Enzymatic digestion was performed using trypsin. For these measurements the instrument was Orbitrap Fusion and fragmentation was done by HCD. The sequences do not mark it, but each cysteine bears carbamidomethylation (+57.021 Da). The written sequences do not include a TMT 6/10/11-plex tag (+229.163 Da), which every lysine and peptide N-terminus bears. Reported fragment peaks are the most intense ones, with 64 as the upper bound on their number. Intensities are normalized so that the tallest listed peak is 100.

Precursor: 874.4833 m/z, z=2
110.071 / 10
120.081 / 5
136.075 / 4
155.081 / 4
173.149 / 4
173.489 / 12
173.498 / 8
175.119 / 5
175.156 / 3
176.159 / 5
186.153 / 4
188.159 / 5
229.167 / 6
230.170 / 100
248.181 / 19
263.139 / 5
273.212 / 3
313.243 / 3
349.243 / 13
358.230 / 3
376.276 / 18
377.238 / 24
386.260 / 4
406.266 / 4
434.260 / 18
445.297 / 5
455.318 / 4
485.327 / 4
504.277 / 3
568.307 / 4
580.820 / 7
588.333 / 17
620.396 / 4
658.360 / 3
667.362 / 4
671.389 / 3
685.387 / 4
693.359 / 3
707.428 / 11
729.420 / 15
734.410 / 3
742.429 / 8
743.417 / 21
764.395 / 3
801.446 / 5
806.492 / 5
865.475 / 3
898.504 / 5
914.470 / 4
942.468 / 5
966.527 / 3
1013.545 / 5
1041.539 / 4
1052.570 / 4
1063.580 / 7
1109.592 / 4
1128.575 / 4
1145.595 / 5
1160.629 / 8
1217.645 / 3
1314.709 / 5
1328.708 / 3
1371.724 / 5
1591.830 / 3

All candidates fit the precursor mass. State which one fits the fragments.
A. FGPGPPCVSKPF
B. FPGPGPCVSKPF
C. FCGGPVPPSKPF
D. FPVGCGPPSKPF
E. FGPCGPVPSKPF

A, that is, FGPGPPCVSKPF. The b and y ions that match come to 19 for A, 14 for B, 8 for C, 8 for D and 11 for E.

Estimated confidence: 99%
Labelled peaks:
m/z 263.139: y2+
m/z 620.396: y3+
m/z 707.428: y4+
m/z 806.492: y5+
m/z 966.527: y6+
m/z 1063.580: y7+
m/z 1160.629: y8+
m/z 580.820: y8++
m/z 1217.645: y9+
m/z 1314.709: y10+
m/z 1371.724: y11+
m/z 377.238: b1+
m/z 434.260: b2+
m/z 588.333: b4+
m/z 685.387: b5+
m/z 942.468: b7+
m/z 1041.539: b8+
m/z 1128.575: b9+
m/z 743.417: b10++
m/z 734.410: b10-H2O++
m/z 349.243: a1+
m/z 406.266: a2+
m/z 914.470: a7+
m/z 1013.545: a8+
m/z 865.475: precursor-H2O++
m/z 801.446: PCVSK internal
m/z 898.504: PPCVSK internal
m/z 120.081: imm(F)
m/z 230.170: cleaved tag